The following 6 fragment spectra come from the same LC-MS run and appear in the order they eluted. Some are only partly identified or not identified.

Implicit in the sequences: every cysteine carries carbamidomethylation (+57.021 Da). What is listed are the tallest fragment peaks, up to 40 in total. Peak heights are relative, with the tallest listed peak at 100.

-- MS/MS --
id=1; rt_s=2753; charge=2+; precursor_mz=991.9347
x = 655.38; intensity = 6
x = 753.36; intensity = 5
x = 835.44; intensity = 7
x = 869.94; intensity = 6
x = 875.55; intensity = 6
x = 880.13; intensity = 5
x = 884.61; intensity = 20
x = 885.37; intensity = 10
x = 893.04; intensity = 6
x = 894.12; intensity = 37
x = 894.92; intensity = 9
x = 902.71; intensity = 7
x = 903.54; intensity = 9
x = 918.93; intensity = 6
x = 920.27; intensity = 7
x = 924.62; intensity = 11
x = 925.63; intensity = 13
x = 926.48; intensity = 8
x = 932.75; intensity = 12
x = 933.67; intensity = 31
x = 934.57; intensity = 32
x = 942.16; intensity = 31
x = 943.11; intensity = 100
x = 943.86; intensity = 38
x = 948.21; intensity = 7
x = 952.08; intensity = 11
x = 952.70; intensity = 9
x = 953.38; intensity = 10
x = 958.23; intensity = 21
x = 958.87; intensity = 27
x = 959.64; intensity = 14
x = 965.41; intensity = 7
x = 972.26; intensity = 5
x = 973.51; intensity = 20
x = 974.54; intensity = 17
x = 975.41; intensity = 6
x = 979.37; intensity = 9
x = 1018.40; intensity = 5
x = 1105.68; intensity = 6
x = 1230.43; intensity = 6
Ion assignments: 753.36 is y7 | 965.41 is y9 | 884.61 is y16^2+ | 1018.40 is b9 | 1230.43 is b11 | 655.38 is y7-98 | 835.44 is y16-98^2+ | 920.27 is b9-98 | 869.94 is b17-98^2+ | 943.11 is prec-98^2+
Interpretation: KSHSS[Phospho]PSLNPDAS[Phospho]PVTAK
Estimated probability: 0.25
Competing matches: KSHSSPS[Phospho]LNPDAS[Phospho]PVTAK [0.10]; KSHS[Phospho]SPSLNPDAS[Phospho]PVTAK [0.10]; another sequence or form [0.55]

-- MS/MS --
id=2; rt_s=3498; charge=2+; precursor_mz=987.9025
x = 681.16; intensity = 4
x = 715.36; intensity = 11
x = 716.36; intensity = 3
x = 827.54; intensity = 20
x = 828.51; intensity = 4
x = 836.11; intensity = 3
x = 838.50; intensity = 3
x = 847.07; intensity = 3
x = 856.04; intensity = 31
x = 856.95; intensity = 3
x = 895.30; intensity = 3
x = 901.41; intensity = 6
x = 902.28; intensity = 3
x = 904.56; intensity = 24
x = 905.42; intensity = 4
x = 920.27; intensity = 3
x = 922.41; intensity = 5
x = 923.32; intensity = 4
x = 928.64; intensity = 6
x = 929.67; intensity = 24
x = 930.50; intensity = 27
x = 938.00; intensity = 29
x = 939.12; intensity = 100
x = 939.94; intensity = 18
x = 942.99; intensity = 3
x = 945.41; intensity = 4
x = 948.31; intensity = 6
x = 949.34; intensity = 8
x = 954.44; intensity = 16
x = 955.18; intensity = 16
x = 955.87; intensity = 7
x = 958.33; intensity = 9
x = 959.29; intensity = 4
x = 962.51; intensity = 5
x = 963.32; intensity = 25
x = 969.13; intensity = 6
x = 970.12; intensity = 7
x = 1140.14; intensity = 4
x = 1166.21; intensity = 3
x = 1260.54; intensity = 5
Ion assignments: 715.36 is y7 | 901.41 is y8 | 856.04 is y17^2+ | 904.56 is y18^2+ | 945.41 is b10 | 1260.54 is b12 | 827.54 is y16^2+ or b17-18^2+ | 939.12 is prec-98^2+ | 716.36 is y7 isotope | 902.28 is y8 isotope
Interpretation: S[Phospho]PGHEGEGGGEWPGISGER
Estimated probability: 0.90
Competing matches: n/a
Theoretical neutral mass: 1973.7905 Da
Matched intensity: 44%
Source protein: non-specific serine/threonine protein kinase (Lmtk3, A0A3B2WCD2)
Order taken from the database: G3-G10, P13-R19

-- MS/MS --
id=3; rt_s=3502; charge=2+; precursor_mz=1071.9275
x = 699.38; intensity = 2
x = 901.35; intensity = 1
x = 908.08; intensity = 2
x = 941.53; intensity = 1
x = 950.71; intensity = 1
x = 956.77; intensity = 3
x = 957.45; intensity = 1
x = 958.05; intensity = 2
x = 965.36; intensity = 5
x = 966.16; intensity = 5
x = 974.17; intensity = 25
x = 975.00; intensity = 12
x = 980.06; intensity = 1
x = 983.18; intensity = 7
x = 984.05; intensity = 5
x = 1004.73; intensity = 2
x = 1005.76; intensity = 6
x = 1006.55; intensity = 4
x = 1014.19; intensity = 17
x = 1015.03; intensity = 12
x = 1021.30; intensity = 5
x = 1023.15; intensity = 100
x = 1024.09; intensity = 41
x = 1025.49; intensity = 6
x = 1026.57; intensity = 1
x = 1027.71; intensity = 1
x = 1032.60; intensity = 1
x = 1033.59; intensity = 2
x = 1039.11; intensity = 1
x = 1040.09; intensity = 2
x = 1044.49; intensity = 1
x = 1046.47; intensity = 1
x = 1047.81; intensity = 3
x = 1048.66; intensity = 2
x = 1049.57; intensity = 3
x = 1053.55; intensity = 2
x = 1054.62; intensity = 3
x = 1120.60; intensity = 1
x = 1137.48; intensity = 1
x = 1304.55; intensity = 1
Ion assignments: 1014.19 is y16^2+ | 1021.30 is b9-98 | 1023.15 is prec-98^2+
Interpretation: DQFGS[Phospho]SHS[Phospho]LPEVQQHMR
Estimated probability: 0.40
Competing matches: DQFGSS[Phospho]HS[Phospho]LPEVQQHMR [0.40]; DQFGS[Phospho]S[Phospho]HSLPEVQQHMR [0.10]
Source protein: Protein piccolo (Pclo, Q9QYX7)

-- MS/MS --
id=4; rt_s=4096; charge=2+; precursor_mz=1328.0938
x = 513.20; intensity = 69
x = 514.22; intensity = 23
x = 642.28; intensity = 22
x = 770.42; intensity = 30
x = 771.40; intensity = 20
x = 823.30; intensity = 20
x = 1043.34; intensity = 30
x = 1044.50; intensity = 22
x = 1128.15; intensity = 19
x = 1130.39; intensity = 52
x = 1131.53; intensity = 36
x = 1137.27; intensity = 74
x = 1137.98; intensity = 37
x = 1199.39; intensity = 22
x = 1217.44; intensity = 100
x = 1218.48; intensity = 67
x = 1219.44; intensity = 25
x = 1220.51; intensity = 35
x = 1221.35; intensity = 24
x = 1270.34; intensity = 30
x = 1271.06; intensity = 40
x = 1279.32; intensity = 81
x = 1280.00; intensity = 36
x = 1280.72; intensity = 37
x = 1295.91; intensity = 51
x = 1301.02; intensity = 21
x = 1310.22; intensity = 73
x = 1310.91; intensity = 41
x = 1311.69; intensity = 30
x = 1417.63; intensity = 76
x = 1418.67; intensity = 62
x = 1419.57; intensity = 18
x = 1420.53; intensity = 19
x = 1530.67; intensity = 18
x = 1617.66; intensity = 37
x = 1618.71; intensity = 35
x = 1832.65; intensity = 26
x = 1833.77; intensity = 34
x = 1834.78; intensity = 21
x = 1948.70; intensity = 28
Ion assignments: 513.20 is y4 | 642.28 is y5 | 770.42 is y6 | 1043.34 is y9 | 1130.39 is y10 | 1217.44 is y11 | 1417.63 is y13 | 1530.67 is y14 | 1617.66 is y15 | 1832.65 is y17 | 1137.27 is y21^2+ | 1220.51 is y22^2+ | 823.30 is b7 | 1199.39 is y11-18 | 1128.15 is y21-18^2+ | 1420.53 is b13-18 | 1279.32 is prec-98^2+ | 514.22 is y4 isotope | 1044.50 is y9 isotope | 1131.53 is y10 isotope | 1218.48 is y11 isotope | 1418.67 is y13 isotope | 1618.71 is y15 isotope | 1833.77 is y17 isotope
Interpretation: TNS[Phospho]PDLDSQSLSLSSGTDQEPLQR
Estimated probability: 0.85
Competing matches: T[Phospho]NSPDLDSQSLSLSSGTDQEPLQR [0.10]
Theoretical neutral mass: 2654.1709 Da
Matched intensity: 65%
Source protein: Actin-binding LIM protein 2 (Ablim2, Q8BL65)
Order taken from the database: T1-N2, P4-D7, S8-Q9, S12-L13, G16-D18, P21-R24

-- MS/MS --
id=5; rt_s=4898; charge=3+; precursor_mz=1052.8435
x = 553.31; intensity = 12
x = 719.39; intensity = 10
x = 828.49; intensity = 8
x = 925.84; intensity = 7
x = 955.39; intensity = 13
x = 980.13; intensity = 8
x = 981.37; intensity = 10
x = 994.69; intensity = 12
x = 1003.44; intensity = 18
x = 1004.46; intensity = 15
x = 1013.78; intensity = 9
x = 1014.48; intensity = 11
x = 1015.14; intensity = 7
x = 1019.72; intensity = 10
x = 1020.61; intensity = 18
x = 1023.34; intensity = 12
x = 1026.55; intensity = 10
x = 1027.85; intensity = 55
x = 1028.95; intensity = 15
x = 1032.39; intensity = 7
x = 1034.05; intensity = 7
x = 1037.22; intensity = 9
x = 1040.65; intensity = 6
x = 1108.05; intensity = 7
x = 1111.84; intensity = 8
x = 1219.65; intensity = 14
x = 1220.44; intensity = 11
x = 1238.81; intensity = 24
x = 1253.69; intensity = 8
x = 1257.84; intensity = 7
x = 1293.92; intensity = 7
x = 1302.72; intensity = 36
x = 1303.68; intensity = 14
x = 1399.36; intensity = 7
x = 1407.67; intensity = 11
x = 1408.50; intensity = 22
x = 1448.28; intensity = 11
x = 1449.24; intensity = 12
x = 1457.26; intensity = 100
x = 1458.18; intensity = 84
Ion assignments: 553.31 is y5 | 828.49 is y7 | 1257.84 is y11 | 1027.85 is y18^2+ | 1219.65 is y22^2+ | 719.39 is b7 | 1015.14 is b19^2+ | 1238.81 is b23^2+ | 1302.72 is b24^2+ | 1457.26 is b27^2+ | 1040.65 is y9-17 | 1253.69 is b24-98^2+ | 1448.28 is b27-18^2+ | 1407.67 is b26^2+ or y26-18^2+ | 1408.50 is b27-98^2+ or y26-17^2+ | 1020.61 is prec-98^3+
Interpretation: VQPPSPLPSSIDSNSS[Phospho]PEEATQFQPIVPK
Estimated probability: 0.35
Competing matches: VQPPSPLPSSIDSNS[Phospho]SPEEATQFQPIVPK [0.10]; another sequence or form [0.55]

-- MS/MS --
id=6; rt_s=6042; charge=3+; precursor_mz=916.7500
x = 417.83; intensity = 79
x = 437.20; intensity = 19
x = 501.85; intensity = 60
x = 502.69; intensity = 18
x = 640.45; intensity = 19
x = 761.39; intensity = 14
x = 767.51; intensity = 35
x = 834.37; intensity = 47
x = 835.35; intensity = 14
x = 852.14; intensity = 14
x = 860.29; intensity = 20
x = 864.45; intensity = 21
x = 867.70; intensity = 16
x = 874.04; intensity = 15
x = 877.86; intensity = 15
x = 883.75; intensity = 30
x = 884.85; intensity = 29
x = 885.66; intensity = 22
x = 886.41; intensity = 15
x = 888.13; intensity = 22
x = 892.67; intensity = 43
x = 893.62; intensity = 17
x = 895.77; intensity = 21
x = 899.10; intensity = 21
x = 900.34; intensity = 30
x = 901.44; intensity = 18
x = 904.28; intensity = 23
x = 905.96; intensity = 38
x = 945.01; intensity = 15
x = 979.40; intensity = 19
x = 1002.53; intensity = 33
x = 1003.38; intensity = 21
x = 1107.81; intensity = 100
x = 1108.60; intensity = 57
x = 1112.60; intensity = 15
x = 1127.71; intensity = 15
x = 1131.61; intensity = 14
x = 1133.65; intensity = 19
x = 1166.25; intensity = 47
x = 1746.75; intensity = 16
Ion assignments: 640.45 is y6 | 834.37 is y8 | 417.83 is y8^2+ | 1002.53 is y10 | 501.85 is y10^2+ | 1131.61 is y11 | 864.45 is y16^2+ | 1107.81 is y21^2+ | 1746.75 is b15 | 874.04 is b15^2+ | 437.20 is b4-98 | 883.75 is prec-98^3+ | 835.35 is y8 isotope
Interpretation: S[Phospho]S[Phospho]SLPGTACLEQLLEPAPPPAEPAR
Estimated probability: 0.35
Competing matches: SS[Phospho]S[Phospho]LPGTACLEQLLEPAPPPAEPAR [0.25]; S[Phospho]SS[Phospho]LPGTACLEQLLEPAPPPAEPAR [0.15]; SS[Phospho]SLPGT[Phospho]ACLEQLLEPAPPPAEPAR [0.05]; another sequence or form [0.20]

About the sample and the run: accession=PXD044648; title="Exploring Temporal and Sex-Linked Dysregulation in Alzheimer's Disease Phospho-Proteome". Sample: Mus musculus. Global hippocampal phosphoproteome profiling of the 5XFAD familial Alzheimer's disease mouse model versus wild-type mice across three ages (three, six and nine months) with equal numbers of males and females. These runs belong to the nine-month time point. Hippocampus lysed in 2% SDS with protease/phosphatase inhibitors, FASP digestion with LysC/trypsin, C18 desalting, TiO2 phosphopeptide enrichment; 300 ng injected, randomized; NanoAcquity UPLC with Orbitrap Elite LC-MS/MS. Sample conditions: material: hippocampus; time: 9 months of age; extract: TiO2-enriched phosphopeptides. Proteins were proteolysed with trypsin. Setup: LTQ Orbitrap Elite, CID. Fragment masses are of low resolution, good to about 0.5 m/z.